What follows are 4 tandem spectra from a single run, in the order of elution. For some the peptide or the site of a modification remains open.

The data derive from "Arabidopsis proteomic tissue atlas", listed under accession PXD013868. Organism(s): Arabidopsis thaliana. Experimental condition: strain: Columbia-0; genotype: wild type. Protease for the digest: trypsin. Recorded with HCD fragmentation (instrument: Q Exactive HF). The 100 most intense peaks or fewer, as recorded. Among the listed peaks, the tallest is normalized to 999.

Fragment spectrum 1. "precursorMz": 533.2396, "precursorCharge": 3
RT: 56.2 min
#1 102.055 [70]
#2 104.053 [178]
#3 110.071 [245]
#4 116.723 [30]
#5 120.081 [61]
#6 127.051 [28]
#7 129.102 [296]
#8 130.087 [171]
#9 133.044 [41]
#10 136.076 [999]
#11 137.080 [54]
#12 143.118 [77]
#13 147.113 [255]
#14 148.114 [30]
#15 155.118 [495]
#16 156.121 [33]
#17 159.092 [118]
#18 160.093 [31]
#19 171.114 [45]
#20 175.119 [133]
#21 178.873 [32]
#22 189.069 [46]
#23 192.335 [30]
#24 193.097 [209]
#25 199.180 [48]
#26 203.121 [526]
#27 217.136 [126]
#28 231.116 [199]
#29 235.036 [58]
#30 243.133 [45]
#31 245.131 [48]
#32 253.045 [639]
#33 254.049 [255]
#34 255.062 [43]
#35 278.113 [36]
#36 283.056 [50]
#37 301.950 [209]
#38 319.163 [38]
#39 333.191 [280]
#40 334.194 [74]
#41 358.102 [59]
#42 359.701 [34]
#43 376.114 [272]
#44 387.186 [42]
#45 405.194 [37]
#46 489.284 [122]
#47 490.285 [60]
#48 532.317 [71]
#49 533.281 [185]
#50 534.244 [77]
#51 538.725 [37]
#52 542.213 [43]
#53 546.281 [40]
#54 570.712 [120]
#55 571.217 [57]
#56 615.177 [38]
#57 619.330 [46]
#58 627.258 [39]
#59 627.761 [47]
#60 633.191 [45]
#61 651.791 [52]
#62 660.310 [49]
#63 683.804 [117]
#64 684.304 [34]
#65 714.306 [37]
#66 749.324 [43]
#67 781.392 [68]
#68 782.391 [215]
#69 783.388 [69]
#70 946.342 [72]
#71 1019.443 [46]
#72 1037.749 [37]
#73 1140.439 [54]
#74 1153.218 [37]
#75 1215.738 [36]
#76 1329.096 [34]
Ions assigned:
| m/z | ion |
|---|---|
| 136.076 | imm. Y |
| 203.121 | a2 |
| 129.102 | y1-H2O |
| 147.113 | y1 |
| 110.071 | imm. H |
| 231.116 | b2 |
| 104.053 | imm. M |
| 130.087 | y1-NH3 |
| 570.712 | y10²⁺ |
| 683.804 | y12²⁺ |
| 946.342 | y8 |
| 571.217 | y10²⁺+i |
| 137.080 | imm. Y+i |
| 1140.439 | y10 |
| 627.761 | y11²⁺+i |
| 542.213 | y9²⁺ |
| 749.324 | y13²⁺ |
| 627.258 | y11²⁺ |
| 319.163 | y3 |
| 684.304 | y12²⁺+i |
| 148.114 | y1+i |
Likeliest peptide: VMLLGHDDSYM[Oxidation]GDK selected as M+1
Match probability: 99%

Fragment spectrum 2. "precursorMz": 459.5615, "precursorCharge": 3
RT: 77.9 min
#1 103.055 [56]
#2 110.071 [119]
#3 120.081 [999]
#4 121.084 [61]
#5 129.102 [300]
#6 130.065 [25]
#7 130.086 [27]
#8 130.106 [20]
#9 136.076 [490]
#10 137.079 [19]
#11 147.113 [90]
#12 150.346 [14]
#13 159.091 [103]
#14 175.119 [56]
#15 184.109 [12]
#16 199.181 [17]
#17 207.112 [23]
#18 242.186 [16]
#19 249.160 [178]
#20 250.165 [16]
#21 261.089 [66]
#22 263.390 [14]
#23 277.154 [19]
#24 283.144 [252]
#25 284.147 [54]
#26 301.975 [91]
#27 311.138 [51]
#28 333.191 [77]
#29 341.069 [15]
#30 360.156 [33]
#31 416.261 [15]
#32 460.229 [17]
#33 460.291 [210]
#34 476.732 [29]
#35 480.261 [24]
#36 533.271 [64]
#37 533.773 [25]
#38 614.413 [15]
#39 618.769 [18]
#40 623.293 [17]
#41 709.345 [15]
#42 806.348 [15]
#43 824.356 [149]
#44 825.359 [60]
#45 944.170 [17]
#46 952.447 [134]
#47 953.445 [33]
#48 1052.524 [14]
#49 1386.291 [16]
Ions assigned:
| m/z | ion |
|---|---|
| 120.081 | imm. F |
| 136.076 | imm. Y |
| 129.102 | y1-H2O |
| 283.144 | a2 |
| 249.160 | int(YI-CO) |
| 824.356 | y6 |
| 952.447 | y7 |
| 159.091 | imm. W |
| 147.113 | y1 |
| 333.191 | y2 |
| 533.271 | y8²⁺ |
| 121.084 | imm. F+i |
| 825.359 | y6+i |
| 284.147 | a2+i |
| 311.138 | b2 |
| 953.445 | y7+i |
| 476.732 | y7²⁺ |
| 130.086 | y1-NH3 |
| 533.773 | y8²⁺+i |
| 480.261 | y3 |
| 130.106 | y1-H2O+i |
| 137.079 | imm. Y+i |
| 277.154 | int(YI) |
| 250.165 | int(YI-CO)+i |
| 242.186 | int(IK) |
| 806.348 | y6-H2O |
Likeliest peptide: FYIKDDNFWK selected as M+1
Match probability: 99%

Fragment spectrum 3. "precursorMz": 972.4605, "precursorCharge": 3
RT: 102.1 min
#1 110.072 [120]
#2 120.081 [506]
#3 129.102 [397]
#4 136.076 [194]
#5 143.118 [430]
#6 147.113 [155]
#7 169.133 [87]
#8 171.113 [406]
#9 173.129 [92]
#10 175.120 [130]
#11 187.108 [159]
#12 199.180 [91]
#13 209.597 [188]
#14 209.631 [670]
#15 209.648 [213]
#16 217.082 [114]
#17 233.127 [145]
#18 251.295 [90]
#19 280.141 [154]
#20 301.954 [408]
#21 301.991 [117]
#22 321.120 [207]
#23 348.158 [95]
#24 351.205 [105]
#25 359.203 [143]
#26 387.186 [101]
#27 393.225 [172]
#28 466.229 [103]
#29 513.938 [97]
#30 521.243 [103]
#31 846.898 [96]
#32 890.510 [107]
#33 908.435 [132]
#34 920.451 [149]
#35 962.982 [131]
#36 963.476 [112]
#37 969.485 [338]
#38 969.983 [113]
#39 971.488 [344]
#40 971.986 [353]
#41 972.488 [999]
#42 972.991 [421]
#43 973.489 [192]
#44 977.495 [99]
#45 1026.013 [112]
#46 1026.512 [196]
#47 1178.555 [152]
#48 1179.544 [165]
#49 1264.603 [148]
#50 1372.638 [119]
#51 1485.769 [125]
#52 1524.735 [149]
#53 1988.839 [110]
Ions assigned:
| m/z | ion |
|---|---|
| 120.081 | imm. F |
| 143.118 | a2 |
| 171.113 | b2 |
| 129.102 | y1-H2O |
| 136.076 | imm. Y |
| 147.113 | y1 |
| 1178.555 | y20²⁺ |
| 1264.603 | y22²⁺ |
| 110.072 | imm. H |
| 1372.638 | y24²⁺ |
| 890.510 | y8 |
| 387.186 | b4 |
Likeliest peptide: VATDTATMAFHEQYSNQEDLMSALLK selected as M+1
Match probability: 60%

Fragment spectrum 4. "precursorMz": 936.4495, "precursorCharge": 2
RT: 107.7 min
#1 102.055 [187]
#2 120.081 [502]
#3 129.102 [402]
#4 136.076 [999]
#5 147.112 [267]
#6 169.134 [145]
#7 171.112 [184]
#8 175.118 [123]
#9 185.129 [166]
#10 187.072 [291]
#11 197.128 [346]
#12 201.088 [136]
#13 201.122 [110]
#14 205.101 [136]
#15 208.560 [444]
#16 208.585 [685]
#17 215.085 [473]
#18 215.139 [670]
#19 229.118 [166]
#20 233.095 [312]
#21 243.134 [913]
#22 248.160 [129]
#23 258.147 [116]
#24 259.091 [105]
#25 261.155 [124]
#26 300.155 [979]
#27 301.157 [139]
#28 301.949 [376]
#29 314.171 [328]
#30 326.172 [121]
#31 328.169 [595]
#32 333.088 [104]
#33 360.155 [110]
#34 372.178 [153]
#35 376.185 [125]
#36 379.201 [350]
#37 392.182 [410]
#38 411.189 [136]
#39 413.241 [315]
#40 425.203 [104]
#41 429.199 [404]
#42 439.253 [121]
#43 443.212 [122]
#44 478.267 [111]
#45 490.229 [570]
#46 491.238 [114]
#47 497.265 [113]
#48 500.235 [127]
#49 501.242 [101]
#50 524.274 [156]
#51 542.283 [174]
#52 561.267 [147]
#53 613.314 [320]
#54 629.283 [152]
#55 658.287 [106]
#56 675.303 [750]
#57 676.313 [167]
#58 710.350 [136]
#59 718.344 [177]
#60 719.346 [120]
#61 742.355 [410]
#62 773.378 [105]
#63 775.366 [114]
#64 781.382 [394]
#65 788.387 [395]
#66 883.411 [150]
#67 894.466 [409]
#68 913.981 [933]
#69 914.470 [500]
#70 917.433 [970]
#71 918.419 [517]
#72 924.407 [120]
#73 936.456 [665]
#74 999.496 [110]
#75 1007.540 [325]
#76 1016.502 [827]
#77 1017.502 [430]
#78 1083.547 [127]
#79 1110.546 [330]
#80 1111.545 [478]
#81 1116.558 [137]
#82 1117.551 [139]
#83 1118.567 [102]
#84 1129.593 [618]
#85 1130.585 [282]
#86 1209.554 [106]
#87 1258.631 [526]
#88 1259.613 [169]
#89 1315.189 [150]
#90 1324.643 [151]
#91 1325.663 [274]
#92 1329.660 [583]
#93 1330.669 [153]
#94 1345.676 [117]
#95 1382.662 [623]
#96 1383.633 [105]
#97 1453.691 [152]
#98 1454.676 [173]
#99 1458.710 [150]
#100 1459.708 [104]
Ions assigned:
| m/z | ion |
|---|---|
| 328.169 | b3-H2O |
| 120.081 | imm. F |
| 1111.545 | y9+i |
| 215.085 | b2-H2O |
| 742.355 | b7-H2O |
| 129.102 | y1-H2O |
| 379.201 | y3 |
| 1110.546 | y9 |
| 233.095 | b2 |
| 147.112 | y1 |
| 102.055 | imm. E |
| 718.344 | y12-H2O²⁺ |
| 1453.691 | y12 |
| 1324.643 | y11 |
| 883.411 | y7 |
| 205.101 | a2 |
| 248.160 | y2 |
| 478.267 | y4 |
Likeliest peptide: MTLAEDVNLEEFVMTK selected as M+2
Match probability: 95%